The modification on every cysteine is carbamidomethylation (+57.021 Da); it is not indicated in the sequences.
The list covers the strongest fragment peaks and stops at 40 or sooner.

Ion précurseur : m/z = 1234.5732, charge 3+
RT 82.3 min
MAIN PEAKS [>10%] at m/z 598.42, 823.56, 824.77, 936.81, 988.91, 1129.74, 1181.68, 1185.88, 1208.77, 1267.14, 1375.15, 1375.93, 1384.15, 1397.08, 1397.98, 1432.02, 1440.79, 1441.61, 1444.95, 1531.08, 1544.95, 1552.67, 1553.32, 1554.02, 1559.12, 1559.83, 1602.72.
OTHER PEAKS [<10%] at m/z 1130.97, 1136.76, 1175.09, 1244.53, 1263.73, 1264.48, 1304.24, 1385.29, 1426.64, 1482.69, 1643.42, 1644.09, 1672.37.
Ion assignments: 598.42 = y5, 823.56 = y7 +PQ, 936.81 = y8 +L, 1129.74 = y21²⁺, 1397.08 = y27²⁺, 1559.12 = y31²⁺, 1136.76 = b13, 1444.95 = b17, 1552.67 = b33²⁺, 1426.64 = b17-H2O
Hits:
1) TGDSGPAGPP[+15.9949]GP[+15.9949]P[+15.9949]GPPGPP[+15.9949]GPPSGGYDFSFLPQPPQEK: unlikely
2) TGDSGPAGP[+15.9949]PGPP[+15.9949]GPP[+15.9949]GPP[+15.9949]GPPSGGYDFSFLPQPPQEK: unlikely
3) TGDSGPAGP[+15.9949]P[+15.9949]GPP[+15.9949]GPPGPP[+15.9949]GPPSGGYDFSFLPQPPQEK: unlikely
4) TGDSGPAGPPGP[+15.9949]P[+15.9949]GPP[+15.9949]GPP[+15.9949]GPPSGGYDFSFLPQPPQEK: unlikely
The fragments leave the site open.

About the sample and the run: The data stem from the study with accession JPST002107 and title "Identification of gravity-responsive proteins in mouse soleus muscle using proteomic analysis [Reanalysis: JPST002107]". The origin of the sample is Mus musculus. Sample details: strain: C57BL/6J; material: soleus muscle; treatment: hypergravity. Digestion of the proteins employed trypsin. MS instrument: LTQ Orbitrap Elite. Fragment masses are of low resolution, good to about 0.5 m/z.